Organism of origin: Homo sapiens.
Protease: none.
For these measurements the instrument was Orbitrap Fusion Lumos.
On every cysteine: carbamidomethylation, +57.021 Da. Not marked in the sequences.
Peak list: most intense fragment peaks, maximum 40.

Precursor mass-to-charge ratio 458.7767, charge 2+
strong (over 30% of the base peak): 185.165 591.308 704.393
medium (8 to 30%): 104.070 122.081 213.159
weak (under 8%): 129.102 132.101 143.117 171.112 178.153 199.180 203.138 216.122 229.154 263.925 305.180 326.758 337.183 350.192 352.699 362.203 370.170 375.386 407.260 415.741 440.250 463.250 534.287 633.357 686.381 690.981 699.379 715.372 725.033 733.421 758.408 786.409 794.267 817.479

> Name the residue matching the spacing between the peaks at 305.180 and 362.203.
The spacing comes out at 57.023. That corresponds to glycine (G), residue mass 57.021.

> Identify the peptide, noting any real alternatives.
VILGATGTGK
Probability correct: 0.99
Lower-ranked matches: none in contention

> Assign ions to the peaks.
y1-H2O 129.102, LG-CO internal 143.117, LG internal 171.112, a2 185.165, b2 213.159, y3 305.180, y8++ 352.699, y4 362.203, y5 463.250, y6 534.287, y7 591.308, y8-H2O 686.381, y8 704.393, y9 817.479

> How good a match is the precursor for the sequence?
Theoretical m/z 458.7767; mass error -0.1 ppm.